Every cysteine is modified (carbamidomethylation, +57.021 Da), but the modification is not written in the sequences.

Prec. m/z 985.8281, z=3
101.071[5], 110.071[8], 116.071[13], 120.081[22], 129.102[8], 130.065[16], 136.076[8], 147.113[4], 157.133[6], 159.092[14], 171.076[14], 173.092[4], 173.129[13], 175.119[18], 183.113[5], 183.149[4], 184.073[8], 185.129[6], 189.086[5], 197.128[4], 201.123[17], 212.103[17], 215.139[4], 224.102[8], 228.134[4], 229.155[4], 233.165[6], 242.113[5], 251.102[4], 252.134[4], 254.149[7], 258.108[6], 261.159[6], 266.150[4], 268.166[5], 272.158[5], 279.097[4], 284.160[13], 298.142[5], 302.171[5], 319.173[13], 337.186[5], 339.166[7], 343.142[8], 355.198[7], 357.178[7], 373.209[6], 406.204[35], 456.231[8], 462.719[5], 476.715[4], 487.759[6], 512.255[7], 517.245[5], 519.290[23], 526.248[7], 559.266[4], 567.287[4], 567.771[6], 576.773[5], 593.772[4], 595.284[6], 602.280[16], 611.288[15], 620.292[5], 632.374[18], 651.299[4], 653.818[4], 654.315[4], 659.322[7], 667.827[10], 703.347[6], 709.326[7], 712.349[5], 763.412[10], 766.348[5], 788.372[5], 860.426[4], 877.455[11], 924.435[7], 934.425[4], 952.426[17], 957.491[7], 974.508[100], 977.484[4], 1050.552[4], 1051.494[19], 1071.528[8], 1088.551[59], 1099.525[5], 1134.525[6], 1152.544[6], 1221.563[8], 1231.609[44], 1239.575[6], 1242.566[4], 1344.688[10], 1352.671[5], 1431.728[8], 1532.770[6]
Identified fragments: 974.508 y9, 1088.551 y10, 1231.609 y11, 406.204 y4, 519.290 y5, 1051.494 b10, 632.374 y6, 175.119 y1, 952.426 b9, 201.123 internal VT, 212.103 internal NP, 611.288 b12-H2O++, 159.092 imm. W, 171.076 internal TS-H2O, 284.160 internal TSL-H2O, 173.129 internal VT-CO, 319.173 y3, 877.455 y8, 763.412 y7, 667.827 b13-H2O++, 1344.688 y12, 1221.563 b12-H2O, 343.142 internal PNM, 110.071 imm. H, 1431.728 y13, 1071.528 y10-NH3, 526.248 b10++, 254.149 b3-H2O, 924.435 a9, 957.491 y9-NH3, 709.326 b7, 185.129 internal LA, 1134.525 b11-H2O, 258.108 internal E[+14.0157]N, 373.209 y7-H2O++, 703.347 b14-H2O++, 1152.544 b11, 157.133 internal LA-CO, 1239.575 b12, 595.284 b6, 567.771 b11-H2O++, 487.759 y9++, 1532.770 y14, 712.349 b14++, 576.773 b11++, 517.245 b10-H2O++, 183.113 internal VT-H2O, 1352.671 b13, 189.086 internal TS, 272.158 b3, 298.142 b6++, 302.171 internal TSL, 620.292 b12++, 766.348 b8, 567.287 a6, 197.128 internal TL-H2O, 173.092 internal AT, 215.139 internal TL, 860.426 y8-NH3, 934.425 b9-H2O, 476.715 b9++
Top candidate: GTLEGHNGWVTSLATSLE[+14.0157]NPNMLLSGSR [0.90]
Molecular formula: C126H203N37O43S
Theoretical neutral mass: 2954.4556 Da
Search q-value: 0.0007
Source protein: Small ribosomal subunit protein RACK1 (cpc-2, Q01369)
Location: 9-36
Organism: Neurospora crassa
Order taken from the database: G1-L3, E4-H6, G26-S27

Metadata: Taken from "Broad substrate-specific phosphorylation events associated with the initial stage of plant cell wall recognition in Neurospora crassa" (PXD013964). Sample species: Neurospora crassa. Digestion was done with trypsin. These spectra were measured on Q Exactive.